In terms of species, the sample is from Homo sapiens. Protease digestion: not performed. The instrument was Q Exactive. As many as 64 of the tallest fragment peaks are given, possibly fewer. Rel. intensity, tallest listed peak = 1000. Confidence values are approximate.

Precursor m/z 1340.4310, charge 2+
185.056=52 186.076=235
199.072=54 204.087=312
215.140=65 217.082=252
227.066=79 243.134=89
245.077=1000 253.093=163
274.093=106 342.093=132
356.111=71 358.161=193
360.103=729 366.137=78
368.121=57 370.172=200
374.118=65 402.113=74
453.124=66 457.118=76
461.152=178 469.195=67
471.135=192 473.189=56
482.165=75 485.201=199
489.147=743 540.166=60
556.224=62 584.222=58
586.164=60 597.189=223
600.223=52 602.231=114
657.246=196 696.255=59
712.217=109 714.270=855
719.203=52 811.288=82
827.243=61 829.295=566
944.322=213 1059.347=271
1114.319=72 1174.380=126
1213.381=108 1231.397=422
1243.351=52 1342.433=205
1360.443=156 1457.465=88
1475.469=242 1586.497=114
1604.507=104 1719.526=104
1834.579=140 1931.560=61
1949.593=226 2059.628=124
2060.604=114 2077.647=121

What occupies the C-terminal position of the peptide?
V (valine).

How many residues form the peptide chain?
Length: 24 residues.

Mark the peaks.
370.17 y3 +HDV
485.20 y4 +D
600.22 y5 +D
657.25 y6 +G
714.27 y7 +G
829.30 y8 +D
944.32 y9 +D
1059.35 y10 +D
1174.38 y11 +D
1231.40 y12 +G
1360.44 y13 +E
1475.47 y14 +D
1604.51 y15 +E
1719.53 y16 +D
1834.58 y17 +D
1949.59 y18 +D
245.08 b2 +DE
360.10 b3 +D
489.15 b4 +E
602.23 b5 +I
696.26 y7-H2O
811.29 y8-H2O
1213.38 y12-H2O
1342.43 y13-H2O
1457.47 y14-H2O
1586.50 y15-H2O
227.07 b2-H2O
342.09 b3-H2O
471.14 b4-H2O
584.22 b5-H2O
217.08 a2
461.15 a4
215.14 int(EI-CO)
243.13 int(EI)
253.09 int(DH)
356.11 int(EDE-H2O)
358.16 int(DEI)
368.12 int(DDH)
374.12 int(EDE)
473.19 int(IEDD)

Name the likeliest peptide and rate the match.
DEDEIEDDDEDEGDDDDGGDDHDV, probability 0.99

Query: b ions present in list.
b2, b3, b4 and b5.

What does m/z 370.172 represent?
You are looking at y3 at m/z 370.172, which corresponds to the last 3 residues (HDV), charge 1+.

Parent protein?
Testican-3 (SPOCK3, Q9BQ16), residues 411 to 434.